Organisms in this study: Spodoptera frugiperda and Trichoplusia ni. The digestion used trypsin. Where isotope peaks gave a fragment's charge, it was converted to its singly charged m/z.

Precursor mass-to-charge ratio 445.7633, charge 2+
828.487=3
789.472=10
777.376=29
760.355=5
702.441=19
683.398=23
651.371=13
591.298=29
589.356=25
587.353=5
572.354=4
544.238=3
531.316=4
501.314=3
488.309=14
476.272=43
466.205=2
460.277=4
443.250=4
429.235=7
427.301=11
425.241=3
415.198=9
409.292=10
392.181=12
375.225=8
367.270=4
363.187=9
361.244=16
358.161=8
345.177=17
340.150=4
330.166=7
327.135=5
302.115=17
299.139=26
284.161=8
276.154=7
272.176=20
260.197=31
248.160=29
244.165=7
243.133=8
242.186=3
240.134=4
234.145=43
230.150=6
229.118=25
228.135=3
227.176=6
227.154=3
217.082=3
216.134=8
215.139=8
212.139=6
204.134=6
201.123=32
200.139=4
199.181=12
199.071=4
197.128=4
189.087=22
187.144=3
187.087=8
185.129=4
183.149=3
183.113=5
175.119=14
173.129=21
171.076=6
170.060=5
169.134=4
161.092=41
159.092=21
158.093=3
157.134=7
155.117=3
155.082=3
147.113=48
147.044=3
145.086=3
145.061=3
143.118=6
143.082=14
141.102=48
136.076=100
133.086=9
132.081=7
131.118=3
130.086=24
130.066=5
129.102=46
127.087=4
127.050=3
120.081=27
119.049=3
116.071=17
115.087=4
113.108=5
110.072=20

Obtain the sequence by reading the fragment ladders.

The precursor at m/z 445.7633 with charge 2+ has a neutral mass of 889.512 Da.

Start at 19.018 (water plus a proton) and follow the y series from the C-terminus:
y1 147.113: +128.095 = K
y2 248.160: +101.047 = T
y3 361.244: +113.084 = L/I
y4 476.272: +115.028 = D
y5 589.356: +113.084 = L/I
y6 702.441: +113.085 = L/I
y7 789.472: +87.031 = S
Remainder from the last y ion to MH+: 101.05 = T

The peptide matched here is TSLIDITK; its mass is calculated as 889.512 Da. The masses do not tell L from I, so that choice is not read from the ladders.

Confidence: firm, 99%
Peak labels: 147.113 y1; 248.160 y2; 361.244 y3; 476.272 y4; 589.356 y5; 702.441 y6; 789.472 y7; 189.087 b2; 129.102 y1-18; 130.086 y1-17; 230.150 y2-18; 171.076 b2-18; 284.161 b3-18; 161.092 a2; 330.166 DIT internal; 429.235 SLID internal; 443.250 IDIT internal